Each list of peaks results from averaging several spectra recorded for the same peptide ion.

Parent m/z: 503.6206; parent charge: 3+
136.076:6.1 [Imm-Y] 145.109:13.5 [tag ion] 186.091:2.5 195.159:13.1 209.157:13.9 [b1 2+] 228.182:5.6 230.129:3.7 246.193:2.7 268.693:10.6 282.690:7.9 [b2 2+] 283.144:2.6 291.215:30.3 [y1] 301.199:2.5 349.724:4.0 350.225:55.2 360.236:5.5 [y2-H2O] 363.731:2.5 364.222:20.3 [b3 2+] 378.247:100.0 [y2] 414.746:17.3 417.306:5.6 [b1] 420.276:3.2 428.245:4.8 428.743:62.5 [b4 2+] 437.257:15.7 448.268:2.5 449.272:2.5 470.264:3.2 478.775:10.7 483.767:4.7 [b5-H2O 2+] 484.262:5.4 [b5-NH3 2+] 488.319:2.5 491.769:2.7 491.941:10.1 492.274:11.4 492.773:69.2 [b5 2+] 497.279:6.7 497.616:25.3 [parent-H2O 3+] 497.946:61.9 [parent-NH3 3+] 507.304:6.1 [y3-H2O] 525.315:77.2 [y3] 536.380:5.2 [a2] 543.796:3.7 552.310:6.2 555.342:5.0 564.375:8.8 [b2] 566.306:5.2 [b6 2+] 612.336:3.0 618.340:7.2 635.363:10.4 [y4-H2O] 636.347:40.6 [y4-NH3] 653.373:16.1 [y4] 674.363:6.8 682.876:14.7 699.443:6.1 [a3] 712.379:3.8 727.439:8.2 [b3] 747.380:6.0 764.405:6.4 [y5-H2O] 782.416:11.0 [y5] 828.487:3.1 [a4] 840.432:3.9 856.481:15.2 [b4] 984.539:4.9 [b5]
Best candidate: [+144.1021]-K[+144.1021]FYEQFSK[+144.1021]
How sure: high
PTMs: an iTRAQ 4-plex tag on the N-terminus, an iTRAQ 4-plex tag on K1 and an iTRAQ 4-plex tag on K8
Formula: C64[13C]9H109N14[15N]3O17
Backbone bonds with an ion: 7 of 7

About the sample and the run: The specimen is from Plasmodium falciparum. The method of fragmentation was HCD.